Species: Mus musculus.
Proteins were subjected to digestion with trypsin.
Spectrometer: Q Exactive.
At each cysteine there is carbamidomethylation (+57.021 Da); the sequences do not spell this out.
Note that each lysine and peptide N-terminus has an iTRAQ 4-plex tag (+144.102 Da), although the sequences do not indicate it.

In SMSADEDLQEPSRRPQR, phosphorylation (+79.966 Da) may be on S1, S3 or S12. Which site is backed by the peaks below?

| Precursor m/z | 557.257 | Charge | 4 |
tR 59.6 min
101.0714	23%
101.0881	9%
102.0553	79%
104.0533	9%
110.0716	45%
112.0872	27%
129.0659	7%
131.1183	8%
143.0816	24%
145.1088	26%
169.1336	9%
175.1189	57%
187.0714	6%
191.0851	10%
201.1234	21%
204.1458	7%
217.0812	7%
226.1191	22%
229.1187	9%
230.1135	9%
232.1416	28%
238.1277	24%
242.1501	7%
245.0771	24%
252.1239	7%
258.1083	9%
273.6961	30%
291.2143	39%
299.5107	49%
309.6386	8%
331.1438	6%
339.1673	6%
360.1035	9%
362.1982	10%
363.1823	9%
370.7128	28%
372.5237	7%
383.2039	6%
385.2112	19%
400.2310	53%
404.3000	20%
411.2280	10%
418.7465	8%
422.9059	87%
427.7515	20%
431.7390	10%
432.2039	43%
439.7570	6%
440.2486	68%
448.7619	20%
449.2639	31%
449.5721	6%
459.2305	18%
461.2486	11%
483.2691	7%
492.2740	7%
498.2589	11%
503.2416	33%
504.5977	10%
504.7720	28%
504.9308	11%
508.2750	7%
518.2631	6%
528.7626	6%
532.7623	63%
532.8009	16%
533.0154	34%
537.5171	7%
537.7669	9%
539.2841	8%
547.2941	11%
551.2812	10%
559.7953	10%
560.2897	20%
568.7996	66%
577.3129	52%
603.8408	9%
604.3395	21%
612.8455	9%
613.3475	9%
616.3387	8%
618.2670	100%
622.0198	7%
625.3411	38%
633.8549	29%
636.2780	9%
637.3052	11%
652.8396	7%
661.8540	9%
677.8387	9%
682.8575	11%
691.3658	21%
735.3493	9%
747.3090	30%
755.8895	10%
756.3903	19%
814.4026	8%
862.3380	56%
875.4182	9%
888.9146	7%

b1 at 232.1416 and b2 at 363.1823 can be matched with the modification on S3, but not with it on S1. Modification at S3 explains y7+++ at 299.5107, y10+++ at 422.9059 and y9++ at 577.3129; modification at S12 does not. The modification is assigned to S3: SMS(+79.97)ADEDLQEPSRRPQR.

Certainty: 0.98
Marked peaks: 101.07 [Q immonium], 102.06 [E immonium], 104.05 [M immonium], 112.09 [R-NH3 immonium], 145.11 [tag ion], 175.12 [y1], 187.07 [internal AD], 201.12 [internal DL-CO], 204.15 [a1], 217.08 [internal DE-CO], 226.12 [internal PQ], 229.12 [internal DL], 230.11 [internal QE-CO], 232.14 [b1], 242.15 [internal LQ], 245.08 [internal DE], 258.11 [internal QE], 299.51 [y7+++], 360.10 [internal DED], 363.18 [b2], 383.20 [y3-NH3], 385.21 [y9+++], 400.23 [y3], 422.91 [y10+++], 432.20 [b3-H3PO4], 439.76 [y7-H2O++], 440.25 [y7-NH3++], 448.76 [y7++], 461.25 [y11+++], 503.24 [b4-H3PO4], 504.77 [y8-NH3++], 532.76 [p-H3PO4++++], 533.02 [p-H3PO4++++ M+1], 568.80 [y9-NH3++], 577.31 [y9++], 618.27 [b5-H3PO4], 625.34 [y10-NH3++], 633.85 [y10++], 682.86 [y11-NH3++], 691.37 [y11++], 747.31 [b6-H3PO4], 755.89 [y12++], 862.34 [b7-H3PO4]